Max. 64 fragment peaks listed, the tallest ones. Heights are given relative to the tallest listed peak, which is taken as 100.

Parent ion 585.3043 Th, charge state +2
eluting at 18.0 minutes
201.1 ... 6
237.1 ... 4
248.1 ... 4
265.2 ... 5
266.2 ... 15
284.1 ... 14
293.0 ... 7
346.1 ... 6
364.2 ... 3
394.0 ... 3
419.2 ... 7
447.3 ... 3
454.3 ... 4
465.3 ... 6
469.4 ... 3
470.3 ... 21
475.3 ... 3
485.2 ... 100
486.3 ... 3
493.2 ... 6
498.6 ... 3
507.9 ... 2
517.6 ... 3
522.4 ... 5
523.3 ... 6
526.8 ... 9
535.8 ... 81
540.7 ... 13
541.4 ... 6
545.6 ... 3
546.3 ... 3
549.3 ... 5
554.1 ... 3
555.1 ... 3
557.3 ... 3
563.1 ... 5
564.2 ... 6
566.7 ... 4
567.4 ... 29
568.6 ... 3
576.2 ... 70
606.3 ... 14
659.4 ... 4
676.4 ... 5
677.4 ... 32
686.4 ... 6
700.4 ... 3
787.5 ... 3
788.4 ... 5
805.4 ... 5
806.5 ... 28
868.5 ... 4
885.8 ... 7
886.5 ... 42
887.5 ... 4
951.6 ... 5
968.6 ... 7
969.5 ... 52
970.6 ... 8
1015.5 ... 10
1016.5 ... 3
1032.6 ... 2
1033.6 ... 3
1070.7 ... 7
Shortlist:
#1 VTYEAK[Label:13C(6)15N(2)]GEEK[Label:13C(6)15N(2)], firm
Molecular formula: C38[13C]12H80N8[15N]4O19 | Monoisotopic mass: 1168.5947 Da | Precursor mass error: -0.5 ppm | Intensity explained: 74% | Observed mass: 1168.594 Da | Order not shown by the fragments: G7-E8
Explained peaks: 266.2 [y2-H2O]; 284.1 [y2]; 364.2 [b3]; 465.3 [a4]; 470.3 [y4]; 475.3 [b4-H2O]; 485.2 [y8^2+]; 493.2 [b4]; 526.8 [y9-H2O^2+]; 535.8 [y9^2+]; 546.3 [b5-H2O]; 576.2 [precursor-H2O^2+]; 606.3 [y5]; 659.4 [y6-H2O]; 677.4 [y6]; 700.4 [b6]; 788.4 [y7-H2O]; 806.5 [y7]; 868.5 [b8-H2O]; 886.5 [b8]; 887.5 [b8 isotope]; 969.5 [y8]; 970.6 [y8 isotope]; 1015.5 [b9]; 1016.5 [b9 isotope]; 1070.7 [y9]

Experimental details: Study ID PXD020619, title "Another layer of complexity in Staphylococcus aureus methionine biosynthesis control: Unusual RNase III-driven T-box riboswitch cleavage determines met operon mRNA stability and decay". Source organism: Staphylococcus aureus subsp. aureus str. Newman. Protein digestion was performed with trypsin. How were the ions fragmented? By CID. Fragments were measured at unit resolution, so match them within 0.5 m/z.